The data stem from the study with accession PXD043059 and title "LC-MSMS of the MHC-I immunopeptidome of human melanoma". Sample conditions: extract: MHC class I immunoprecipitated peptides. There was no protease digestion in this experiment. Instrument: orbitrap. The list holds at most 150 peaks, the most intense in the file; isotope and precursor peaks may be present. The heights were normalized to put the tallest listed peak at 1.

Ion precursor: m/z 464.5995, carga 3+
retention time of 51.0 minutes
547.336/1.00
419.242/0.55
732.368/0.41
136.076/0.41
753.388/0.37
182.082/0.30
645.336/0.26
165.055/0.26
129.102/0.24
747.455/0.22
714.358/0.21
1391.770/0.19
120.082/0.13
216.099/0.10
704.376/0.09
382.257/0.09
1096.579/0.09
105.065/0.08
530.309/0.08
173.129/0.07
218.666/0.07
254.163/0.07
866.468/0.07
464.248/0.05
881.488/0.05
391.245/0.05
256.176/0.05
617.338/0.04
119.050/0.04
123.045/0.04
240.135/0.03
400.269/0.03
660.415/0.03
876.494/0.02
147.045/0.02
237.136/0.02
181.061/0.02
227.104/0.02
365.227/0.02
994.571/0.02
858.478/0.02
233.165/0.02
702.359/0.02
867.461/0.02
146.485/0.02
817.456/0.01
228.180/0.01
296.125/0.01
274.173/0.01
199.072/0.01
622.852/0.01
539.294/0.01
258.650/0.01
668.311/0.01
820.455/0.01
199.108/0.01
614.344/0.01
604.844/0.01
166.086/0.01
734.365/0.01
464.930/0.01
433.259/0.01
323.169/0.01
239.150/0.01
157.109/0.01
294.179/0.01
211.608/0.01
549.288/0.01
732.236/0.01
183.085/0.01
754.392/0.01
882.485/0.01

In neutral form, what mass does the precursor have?
Multiplying (m/z − 1.00728) by 3 gives a neutral mass of 1390.777 Da.

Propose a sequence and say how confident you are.
RVYPESIPRKF
Confidence: confident, 99%

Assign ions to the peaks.
547.336 y4; 419.242 b3; 732.368 b6; 136.076 imm(Y); 645.336 b5; 747.455 y6; 714.358 b6-H2O; 120.082 imm(F); 704.376 a6; 382.257 internal-PRK; 530.309 y4-NH3; 254.163 internal-PR; 391.245 a3; 256.176 b2; 617.338 a5; 660.415 y5; 876.494 y7; 227.104 internal-PE; 365.227 y6-H2O 2+; 858.478 y7-H2O; 228.180 a2; 274.173 y4 2+; 258.650 b4 2+; 199.108 internal-PE-CO; 604.844 b10-H2O 2+; 166.086 y1; 433.259 y3-NH3; 323.169 b5 2+; 239.150 b2-NH3; 294.179 y2

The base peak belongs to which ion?
m/z 547.336 is assigned as y4, that is, the last 4 residues (PRKF), charge 1+.